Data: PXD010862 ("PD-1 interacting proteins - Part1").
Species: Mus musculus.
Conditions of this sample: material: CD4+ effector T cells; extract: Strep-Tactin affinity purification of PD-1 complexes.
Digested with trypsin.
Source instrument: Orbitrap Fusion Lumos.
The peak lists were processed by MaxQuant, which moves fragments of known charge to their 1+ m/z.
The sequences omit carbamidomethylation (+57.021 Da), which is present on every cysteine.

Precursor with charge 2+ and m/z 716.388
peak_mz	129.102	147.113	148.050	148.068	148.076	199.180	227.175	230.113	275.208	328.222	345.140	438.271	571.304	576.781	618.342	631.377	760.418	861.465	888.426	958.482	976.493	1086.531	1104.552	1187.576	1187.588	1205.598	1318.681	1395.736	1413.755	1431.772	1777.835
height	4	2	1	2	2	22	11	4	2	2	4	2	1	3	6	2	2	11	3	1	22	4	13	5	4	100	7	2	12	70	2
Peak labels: y1 at 147.113, y2 at 275.208, y5 at 631.377, y6 at 760.418, y7 at 861.465, y8 at 976.493, y9 at 1104.552, y10 at 1205.598, y11 at 1318.681, b2 at 227.175, b3 at 328.222, b5 at 571.304, y1-H2O at 129.102, y8-H2O at 958.482, y9-H2O at 1086.531, y10-H2O at 1187.588, b4-H2O at 438.271, a2 at 199.180, parent at 1431.772, TQ internal at 230.113, TQD internal at 345.140
Candidate: LITQDTENELKK
Assignment confidence: 0.99
Formula: C61H106N16O23
Monoisotopic mass: 1430.7617 Da
Share of listed intensity explained: 88%
Cleavages seen: 9 of 11